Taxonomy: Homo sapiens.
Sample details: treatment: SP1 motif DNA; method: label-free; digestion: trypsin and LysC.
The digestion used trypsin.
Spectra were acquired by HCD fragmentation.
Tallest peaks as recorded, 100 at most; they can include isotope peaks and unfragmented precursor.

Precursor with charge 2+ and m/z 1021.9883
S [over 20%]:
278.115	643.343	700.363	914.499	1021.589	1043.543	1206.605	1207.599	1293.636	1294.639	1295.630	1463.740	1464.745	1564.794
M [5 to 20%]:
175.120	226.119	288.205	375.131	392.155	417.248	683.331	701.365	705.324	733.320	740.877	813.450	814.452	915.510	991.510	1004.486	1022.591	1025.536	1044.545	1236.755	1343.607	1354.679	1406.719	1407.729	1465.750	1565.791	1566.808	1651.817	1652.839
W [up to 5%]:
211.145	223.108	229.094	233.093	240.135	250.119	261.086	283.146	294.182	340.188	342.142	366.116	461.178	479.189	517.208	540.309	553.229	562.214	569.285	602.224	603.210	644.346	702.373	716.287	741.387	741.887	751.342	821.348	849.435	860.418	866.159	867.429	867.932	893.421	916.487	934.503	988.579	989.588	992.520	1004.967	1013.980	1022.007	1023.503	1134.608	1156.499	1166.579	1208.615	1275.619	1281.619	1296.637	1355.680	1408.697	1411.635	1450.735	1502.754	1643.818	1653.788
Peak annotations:
175.120 → y(1)
288.205 → y(2)
417.248 → y(3)
643.343 → y(5)
700.363 → y(6)
813.450 → y(7)
914.499 → y(8)
1043.543 → y(9)
1206.605 → y(10)
1293.636 → y(11)
1406.719 → y(12)
1463.740 → y(13)
1564.794 → y(14)
1651.817 → y(15)
278.115 → b(2)
392.155 → b(3)
479.189 → b(4)
1343.607 → b(12)
683.331 → y(6)-NH3
1025.536 → y(9)-H2O
1275.619 → y(11)-H2O
261.086 → b(2)-NH3
375.131 → b(3)-NH3
461.178 → b(4)-H2O
733.320 → b(7)-NH3
250.119 → a(2)
229.094 → internal-NN
644.346 → y(5) 13C
701.365 → y(6) 13C
702.373 → y(6) 13C2
814.452 → y(7) 13C
915.510 → y(8) 13C
1044.545 → y(9) 13C
1207.599 → y(10) 13C
1294.639 → y(11) 13C
1407.729 → y(12) 13C
1464.745 → y(13) 13C
1465.750 → y(13) 13C2
1565.791 → y(14) 13C
1566.808 → y(14) 13C2
Peptide: YNNSTGISYETLGPEELR
Estimated probability: 99%
PTMs: none; Theoretical neutral mass: 2041.9593 Da; Precursor mass error: +1.4 ppm; Explained intensity: 75%; Species: Homo sapiens; Measured neutral mass: 2041.962 Da; Stretches of unproven order: Y1-N2, P14-E15